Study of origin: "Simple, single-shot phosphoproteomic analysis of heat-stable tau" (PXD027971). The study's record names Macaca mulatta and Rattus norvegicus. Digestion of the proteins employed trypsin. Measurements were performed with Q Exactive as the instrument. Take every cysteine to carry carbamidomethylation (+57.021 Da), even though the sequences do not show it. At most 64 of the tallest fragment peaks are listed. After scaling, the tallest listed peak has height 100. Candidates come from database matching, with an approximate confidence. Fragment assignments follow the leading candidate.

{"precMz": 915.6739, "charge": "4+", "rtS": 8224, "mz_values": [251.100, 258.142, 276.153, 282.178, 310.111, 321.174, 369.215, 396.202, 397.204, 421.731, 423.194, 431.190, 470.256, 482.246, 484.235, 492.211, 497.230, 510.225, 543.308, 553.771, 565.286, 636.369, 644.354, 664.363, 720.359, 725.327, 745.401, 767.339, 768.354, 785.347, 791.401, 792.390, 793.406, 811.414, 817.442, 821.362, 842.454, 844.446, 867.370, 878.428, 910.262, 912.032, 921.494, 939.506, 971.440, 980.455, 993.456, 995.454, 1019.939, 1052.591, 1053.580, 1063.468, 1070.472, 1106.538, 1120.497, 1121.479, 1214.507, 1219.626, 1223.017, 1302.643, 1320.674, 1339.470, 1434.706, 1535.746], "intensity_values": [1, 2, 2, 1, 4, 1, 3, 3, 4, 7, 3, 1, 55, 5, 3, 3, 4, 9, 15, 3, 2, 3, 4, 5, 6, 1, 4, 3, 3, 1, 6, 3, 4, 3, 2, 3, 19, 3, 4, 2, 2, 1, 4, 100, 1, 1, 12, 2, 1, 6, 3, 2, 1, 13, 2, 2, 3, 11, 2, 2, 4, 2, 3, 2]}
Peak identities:
| m/z | ion |
|---|---|
| 276.153 | y2 |
| 543.308 | y5 |
| 644.354 | y6 |
| 745.401 | y7 |
| 842.454 | y8 |
| 421.731 | y8++ |
| 939.506 | y9 |
| 470.256 | y9++ |
| 1052.591 | y10 |
| 310.111 | b3 |
| 423.194 | b4 |
| 510.225 | b5 |
| 720.359 | b7 |
| 791.401 | b8 |
| 396.202 | b8++ |
| 878.428 | b9 |
| 993.456 | b10 |
| 497.230 | b10++ |
| 1106.538 | b11 |
| 553.771 | b11++ |
| 1219.626 | b12 |
| 1320.674 | b13 |
| 1434.706 | b14 |
| 1535.746 | b15 |
| 1223.017 | b24++ |
| 258.142 | y2-H2O |
| 921.494 | y9-H2O |
| 492.211 | b5-H2O |
| 1302.643 | b13-H2O |
| 1070.472 | b21-H2O++ |
| 1214.507 | b24-NH3++ |
| 282.178 | internal PLA |
| 397.204 | internal PPTT |
| 484.235 | internal PLASD |
Sequences that fit:
* GHDLSPLASDILTNTSGSM(ox)DEGDDYLPPTTPAVEK | 0.90
Chemical formula: C155H243N39O61S
Error: -4.6 ppm
Explained intensity: 81%
Backbone bonds with an ion: 20 of 34
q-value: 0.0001
Neutral mass: 3658.666 Da
Residues the ladder does not order: G1-D3, P6-L7, S16-D24, P31-V33, E34-K35